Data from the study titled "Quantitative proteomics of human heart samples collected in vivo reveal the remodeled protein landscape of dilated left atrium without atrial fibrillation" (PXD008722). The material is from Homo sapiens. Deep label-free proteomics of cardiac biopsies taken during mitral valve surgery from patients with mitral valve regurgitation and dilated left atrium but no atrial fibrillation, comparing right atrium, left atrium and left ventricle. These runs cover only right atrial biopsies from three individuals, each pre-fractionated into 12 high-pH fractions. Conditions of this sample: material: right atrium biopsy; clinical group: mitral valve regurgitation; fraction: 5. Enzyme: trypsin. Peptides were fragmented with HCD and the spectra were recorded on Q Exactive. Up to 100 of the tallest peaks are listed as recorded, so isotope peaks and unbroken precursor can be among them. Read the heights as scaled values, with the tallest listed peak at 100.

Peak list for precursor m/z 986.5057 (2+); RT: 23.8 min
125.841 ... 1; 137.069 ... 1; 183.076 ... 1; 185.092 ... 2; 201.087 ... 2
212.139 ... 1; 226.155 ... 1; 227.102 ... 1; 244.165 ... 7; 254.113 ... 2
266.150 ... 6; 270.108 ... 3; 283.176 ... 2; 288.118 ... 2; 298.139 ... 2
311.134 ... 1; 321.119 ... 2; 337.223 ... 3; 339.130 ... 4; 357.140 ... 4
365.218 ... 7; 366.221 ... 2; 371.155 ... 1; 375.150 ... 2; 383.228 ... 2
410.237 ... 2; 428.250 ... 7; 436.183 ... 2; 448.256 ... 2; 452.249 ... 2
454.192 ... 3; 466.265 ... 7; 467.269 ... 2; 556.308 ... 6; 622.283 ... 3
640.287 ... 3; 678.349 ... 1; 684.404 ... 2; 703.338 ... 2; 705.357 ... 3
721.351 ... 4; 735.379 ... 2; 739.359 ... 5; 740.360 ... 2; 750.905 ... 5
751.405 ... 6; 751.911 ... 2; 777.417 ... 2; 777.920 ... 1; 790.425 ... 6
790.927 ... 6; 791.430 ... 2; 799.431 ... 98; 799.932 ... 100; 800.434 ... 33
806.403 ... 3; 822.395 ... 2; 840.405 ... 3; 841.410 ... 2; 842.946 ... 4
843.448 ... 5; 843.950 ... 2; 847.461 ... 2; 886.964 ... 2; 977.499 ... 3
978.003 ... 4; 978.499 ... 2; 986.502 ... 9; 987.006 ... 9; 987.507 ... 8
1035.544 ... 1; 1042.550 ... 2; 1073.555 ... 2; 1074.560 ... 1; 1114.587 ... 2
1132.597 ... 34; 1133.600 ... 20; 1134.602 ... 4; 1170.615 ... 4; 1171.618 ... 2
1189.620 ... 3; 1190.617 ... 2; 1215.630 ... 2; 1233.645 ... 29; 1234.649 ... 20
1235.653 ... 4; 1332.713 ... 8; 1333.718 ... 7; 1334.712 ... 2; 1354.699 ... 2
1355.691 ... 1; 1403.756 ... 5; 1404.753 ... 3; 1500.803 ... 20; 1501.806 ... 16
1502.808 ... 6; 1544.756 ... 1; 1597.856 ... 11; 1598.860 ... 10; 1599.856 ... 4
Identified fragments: 183.08 [b2-H2O] | 185.09 [internal SP] | 201.09 [b2] | 226.16 [y2-H2O] | 244.17 [y2] | 266.15 [internal PPA] | 270.11 [b3-H2O] | 288.12 [b3] | 357.14 [b4-H2O] | 365.22 [internal PPAV] | 366.22 [internal PPAV isotope] | 375.15 [b4] | 410.24 [y4-H2O] | 428.25 [y4] | 454.19 [b5-H2O] | 466.27 [internal PPAVT] | 467.27 [internal PPAVT isotope] | 556.31 [y6] | 622.28 [b7-H2O] | 640.29 [b7] | 684.40 [y7] | 721.35 [b8-H2O] | 739.36 [b8] | 740.36 [b8 isotope] | 750.91 [y15++] | 751.41 [y15++ isotope] | 751.91 [y15++ 2nd isotope] | 790.43 [y16-H2O++] | 790.93 [y16-H2O++ isotope] | 791.43 [y16-H2O++ 2nd isotope] | 799.43 [y16++] | 799.93 [y16++ isotope] | 800.43 [y16++ 2nd isotope] | 822.40 [b9-H2O] | 840.41 [b9] | 841.41 [b9 isotope] | 842.95 [y17++] | 843.45 [y17++ isotope] | 843.95 [y17++ 2nd isotope] | 847.46 [y8] | 977.50 [p-H2O++] | 978.00 [p-H2O++ isotope] | 978.50 [p-H2O++ 2nd isotope] | 986.50 [p++] | 987.01 [p++ isotope] | 987.51 [p++ 2nd isotope] | 1035.54 [y10] | 1114.59 [y11-H2O] | 1132.60 [y11] | 1133.60 [y11 isotope] | 1134.60 [y11 2nd isotope] | 1215.63 [y12-H2O] | 1233.65 [y12] | 1234.65 [y12 isotope] | 1235.65 [y12 2nd isotope] | 1332.71 [y13] | 1333.72 [y13 isotope] | 1334.71 [y13 2nd isotope] | 1403.76 [y14] | 1404.75 [y14 isotope] | 1500.80 [y15] | 1501.81 [y15 isotope] | 1502.81 [y15 2nd isotope] | 1544.76 [b16] | 1597.86 [y16] | 1598.86 [y16 isotope] | 1599.86 [y16 2nd isotope]
Possible peptides:
- EASSPPAVTPSTYKGAPSPK (confidence 99%)
Modifications: none
Monoisotopic mass: 1970.9949 Da
Share of listed intensity explained: 90%
Bonds covered: 14 of 19
Protein's organism: Homo sapiens
Precursor neutral mass: 1970.997 Da